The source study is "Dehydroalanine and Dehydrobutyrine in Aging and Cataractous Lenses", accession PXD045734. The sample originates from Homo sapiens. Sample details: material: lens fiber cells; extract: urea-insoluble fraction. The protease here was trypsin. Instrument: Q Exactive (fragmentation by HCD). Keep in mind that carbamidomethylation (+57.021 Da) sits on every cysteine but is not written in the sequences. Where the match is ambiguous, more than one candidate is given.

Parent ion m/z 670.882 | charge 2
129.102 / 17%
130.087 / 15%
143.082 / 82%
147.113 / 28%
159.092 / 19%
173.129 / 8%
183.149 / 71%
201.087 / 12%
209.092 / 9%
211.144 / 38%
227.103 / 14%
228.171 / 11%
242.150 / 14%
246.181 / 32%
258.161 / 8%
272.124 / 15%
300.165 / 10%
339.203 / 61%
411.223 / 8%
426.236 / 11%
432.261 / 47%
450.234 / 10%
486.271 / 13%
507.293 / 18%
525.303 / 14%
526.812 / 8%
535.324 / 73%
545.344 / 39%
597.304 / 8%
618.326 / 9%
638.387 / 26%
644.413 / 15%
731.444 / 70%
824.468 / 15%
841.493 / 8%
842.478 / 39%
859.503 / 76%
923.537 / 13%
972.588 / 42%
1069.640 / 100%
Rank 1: AAEPLQSVLWVK
How sure: secure
Could also be: -
From protein: Ceramide kinase (CERK, Q8TCT0)
Residues: 6-17
Precursor neutral mass: 1339.749 Da
Termini: one end was not made by the enzyme
Peak assignments: 129.10 -> y(1)-H2O; 130.09 -> y(1)-NH3; 143.08 -> b(2); 147.11 -> y(1); 159.09 -> imm. W; 183.15 -> int PL-CO; 201.09 -> int AE; 209.09 -> int EP-H2O; 211.14 -> int PL; 227.10 -> int EP; 228.17 -> y(2)-H2O; 242.15 -> int LQ; 246.18 -> y(2); 272.12 -> b(3); 339.20 -> int PLQ; 411.22 -> int AEPL; 426.24 -> int PLQS; 432.26 -> y(3); 486.27 -> int SVLW; 525.30 -> int PLQSV; 526.81 -> y(9)-NH3++; 535.32 -> y(9)++; 545.34 -> y(4); 638.39 -> int PLQSVL; 644.41 -> y(5); 731.44 -> y(6); 841.49 -> y(7)-H2O; 842.48 -> y(7)-NH3; 859.50 -> y(7); 972.59 -> y(8); 1069.64 -> y(9)